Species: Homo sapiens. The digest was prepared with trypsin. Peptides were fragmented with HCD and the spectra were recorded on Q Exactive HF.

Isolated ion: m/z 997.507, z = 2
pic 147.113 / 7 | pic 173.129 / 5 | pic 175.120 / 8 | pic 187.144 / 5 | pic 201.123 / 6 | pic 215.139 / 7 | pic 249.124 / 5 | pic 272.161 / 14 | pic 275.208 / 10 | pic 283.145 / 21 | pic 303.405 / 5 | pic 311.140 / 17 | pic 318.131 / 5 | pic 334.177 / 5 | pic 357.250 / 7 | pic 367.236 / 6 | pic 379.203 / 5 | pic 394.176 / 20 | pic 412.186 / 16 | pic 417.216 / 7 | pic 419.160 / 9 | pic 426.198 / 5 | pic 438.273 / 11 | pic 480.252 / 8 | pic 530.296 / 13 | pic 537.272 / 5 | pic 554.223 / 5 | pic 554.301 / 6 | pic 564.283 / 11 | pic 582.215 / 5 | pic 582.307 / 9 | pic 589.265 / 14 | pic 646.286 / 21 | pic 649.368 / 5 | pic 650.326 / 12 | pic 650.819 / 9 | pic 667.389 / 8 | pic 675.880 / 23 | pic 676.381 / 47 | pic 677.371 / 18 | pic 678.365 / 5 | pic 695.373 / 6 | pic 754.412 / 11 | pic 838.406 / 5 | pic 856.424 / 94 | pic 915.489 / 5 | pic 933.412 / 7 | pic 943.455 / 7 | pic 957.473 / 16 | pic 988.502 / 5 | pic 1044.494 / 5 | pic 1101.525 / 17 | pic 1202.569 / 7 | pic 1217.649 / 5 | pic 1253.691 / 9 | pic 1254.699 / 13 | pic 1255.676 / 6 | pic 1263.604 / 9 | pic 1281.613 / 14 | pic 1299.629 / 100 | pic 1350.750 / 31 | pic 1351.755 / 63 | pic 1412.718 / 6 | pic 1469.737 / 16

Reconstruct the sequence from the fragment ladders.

Precursor (2+) at m/z 997.507: neutral mass 1992.999 Da.

y series, C-terminal residue first, counted from water plus a proton (19.018):
y1 147.113: +128.095 = K
y2 275.208: +128.095 = K
y3 438.273: +163.065 = Y
y4 589.265: +150.992 = C(+47.98)
y5 646.286: +57.021 = G
y7 856.424: +210.138 = a gap, perhaps L/I + P
y8 957.473: +101.049 = T
y9 1044.494: +87.021 = S
y10 1101.525: +57.031 = G
y11 1202.569: +101.044 = T
y12 1299.629: +97.060 = P
y13 1412.718: +113.089 = L/I
y14 1469.737: +57.019 = G
Gap from the last y ion to MH+: 524.27 = a gap, left open

b ions read from the N-terminal end; the starting point is a proton (1.007):
b2 311.140: +310.133 = a gap, perhaps F + Y
b3 412.186: +101.046 = T
b ion 695.373: +283.187 = a gap, left open

The complement of y 1469.737 lies 113.09 from b 412.186: L/I

The steps fix (310.133 Da)TLGLPTGST(210.138 Da)GC[Trioxidation]YKK, where a mass stands for residues that they leave open. Leu and Ile weigh the same, so both are written L.

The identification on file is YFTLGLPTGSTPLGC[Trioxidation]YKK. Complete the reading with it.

310.133 = YF (calculated 310.132)
210.138 = PL (calculated 210.137)
Whole peptide: calculated 1992.987 Da, measured 1992.999.

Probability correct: 90%
Labelled peaks: 1299.629 y12; 856.424 y7; 283.145 a2; 646.286 y5; 394.176 b3-H2O; 677.371 b6-H2O; 311.140 b2; 1101.525 y10; 412.186 b3; 1469.737 y14; 957.473 y8; 589.265 y4; 1281.613 y12-H2O; 272.161 internal TLG; 650.326 y12 2+; 564.283 b5-H2O; 438.273 y3; 275.208 y2; 419.160 internal PLGC[Trioxidation]; 147.113 y1; 215.139 internal TL; 1202.569 y11; 1412.718 y13; 695.373 b6; 1044.494 y9; 988.502 precursor-H2O 2+; 187.144 internal TL-CO; 249.124 internal FT